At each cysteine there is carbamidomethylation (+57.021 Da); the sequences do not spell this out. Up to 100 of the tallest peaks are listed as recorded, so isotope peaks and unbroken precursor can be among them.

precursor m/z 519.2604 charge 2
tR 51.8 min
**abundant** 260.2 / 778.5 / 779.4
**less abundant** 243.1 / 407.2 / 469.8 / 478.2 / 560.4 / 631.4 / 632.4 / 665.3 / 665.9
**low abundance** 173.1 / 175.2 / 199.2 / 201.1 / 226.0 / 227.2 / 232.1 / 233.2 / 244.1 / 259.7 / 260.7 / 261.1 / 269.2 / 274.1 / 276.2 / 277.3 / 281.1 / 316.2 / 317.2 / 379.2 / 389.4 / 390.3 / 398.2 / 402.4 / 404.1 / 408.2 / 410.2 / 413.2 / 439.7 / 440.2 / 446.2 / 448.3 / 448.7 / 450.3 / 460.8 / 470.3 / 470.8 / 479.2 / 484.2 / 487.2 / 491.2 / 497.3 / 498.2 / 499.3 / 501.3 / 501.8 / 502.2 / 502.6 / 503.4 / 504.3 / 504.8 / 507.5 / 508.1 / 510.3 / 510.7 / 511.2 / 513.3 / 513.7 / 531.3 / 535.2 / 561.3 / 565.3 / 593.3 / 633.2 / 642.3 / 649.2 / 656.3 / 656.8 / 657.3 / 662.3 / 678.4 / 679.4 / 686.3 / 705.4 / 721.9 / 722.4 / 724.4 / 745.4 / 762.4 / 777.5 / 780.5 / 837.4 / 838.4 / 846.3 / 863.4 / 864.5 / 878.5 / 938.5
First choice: VCFAGNITR (confident, 99%)
Modified residues: only the fixed ones
Chemical formula: C44H72N14O13S
Calculated mass: 1036.5124 Da
Precursor error: -5.9 ppm
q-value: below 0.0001
Source protein: RmlD-like substrate binding domain-containing protein (AB1Y20_014353, A0AB34IG50)
Residues: 642-650
Protein's organism: Prymnesium parvum
Residues whose order the peaks leave open: none
Labelled peaks:
  175.2 y1
  276.2 y2
  389.4 y3
  503.4 y4
  560.4 y5
  631.4 y6
  316.2 y6^2
  778.5 y7
  938.5 y8
  469.8 y8^2
  260.2 b2
  407.2 b3
  478.2 b4
  762.4 b7
  745.4 b7-NH3
  232.1 a2
  243.1 b2-NH3 or y4-H2O^2
  390.3 y3 13C
  408.2 b3 13C
  479.2 b4 13C
  561.3 y5 13C
  632.4 y6 13C
  779.4 y7 13C

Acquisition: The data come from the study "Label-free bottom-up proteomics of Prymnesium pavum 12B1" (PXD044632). Sampled organism(s): Prymnesium parvum. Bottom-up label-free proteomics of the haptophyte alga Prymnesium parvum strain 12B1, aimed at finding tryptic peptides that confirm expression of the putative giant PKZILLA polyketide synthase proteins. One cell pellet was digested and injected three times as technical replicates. Sample conditions: strain: 12B1; material: lyophilized cell pellet; extract: tryptic peptides (urea/SDS lysate). Peptides were generated by digestion with trypsin. Run on Orbitrap Fusion, fragmented with CID. Expect fragment mass errors of up to 0.5 m/z.